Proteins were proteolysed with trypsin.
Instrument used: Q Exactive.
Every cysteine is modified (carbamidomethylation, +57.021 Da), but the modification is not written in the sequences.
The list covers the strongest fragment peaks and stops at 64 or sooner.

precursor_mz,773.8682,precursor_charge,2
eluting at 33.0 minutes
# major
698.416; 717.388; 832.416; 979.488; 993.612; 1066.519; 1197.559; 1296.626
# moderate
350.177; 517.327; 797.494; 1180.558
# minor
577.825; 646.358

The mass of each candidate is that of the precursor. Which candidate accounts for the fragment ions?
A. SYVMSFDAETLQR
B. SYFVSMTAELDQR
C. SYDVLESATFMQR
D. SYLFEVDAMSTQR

Candidate A: SYVMSFDAETLQR.

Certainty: 99%
Assigned peaks: {"1197.559": "y10", "1066.519": "y9", "832.416": "y7", "979.488": "y8", "717.388": "y6", "1296.626": "y11", "350.177": "b3", "646.358": "y5"}